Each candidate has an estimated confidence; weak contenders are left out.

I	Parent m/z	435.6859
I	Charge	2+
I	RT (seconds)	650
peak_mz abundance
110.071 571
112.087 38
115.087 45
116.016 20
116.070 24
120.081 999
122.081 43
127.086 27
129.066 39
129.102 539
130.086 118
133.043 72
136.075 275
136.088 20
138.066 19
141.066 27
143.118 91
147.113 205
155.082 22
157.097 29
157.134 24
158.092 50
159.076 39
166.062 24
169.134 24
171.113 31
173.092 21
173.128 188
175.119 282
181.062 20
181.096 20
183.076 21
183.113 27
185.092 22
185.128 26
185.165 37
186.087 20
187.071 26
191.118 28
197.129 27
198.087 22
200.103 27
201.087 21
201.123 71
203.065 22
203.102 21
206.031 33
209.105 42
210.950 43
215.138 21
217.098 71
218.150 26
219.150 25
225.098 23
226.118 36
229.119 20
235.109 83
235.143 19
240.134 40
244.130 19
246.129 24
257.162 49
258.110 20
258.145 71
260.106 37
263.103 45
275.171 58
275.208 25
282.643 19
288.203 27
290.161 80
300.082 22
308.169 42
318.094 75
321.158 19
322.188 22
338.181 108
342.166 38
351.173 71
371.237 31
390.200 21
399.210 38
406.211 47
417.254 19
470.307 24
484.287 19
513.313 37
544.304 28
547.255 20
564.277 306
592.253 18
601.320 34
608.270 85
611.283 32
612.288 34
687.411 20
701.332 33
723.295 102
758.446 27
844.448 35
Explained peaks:
120.081 → immonium F
129.102 → y1-H2O
147.113 → y1
130.086 → y1-NH3
723.295 → y6
608.270 → y5
235.109 → a2
318.094 → internal-DSD
258.145 → y2-NH3
275.171 → y2
257.162 → y2-H2O
406.211 → y3
263.103 → b2
300.082 → internal-DSD-H2O
Matches:
* FDSDMQK 0.75
* other 0.25
Neutral mass: 869.357 Da

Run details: The sample: organism: human gut metagenome; material: feces (ex vivo cultured gut microbiota). Digestion: trypsin. Fragment spectra were generated by HCD and measured on Orbitrap Exploris 480.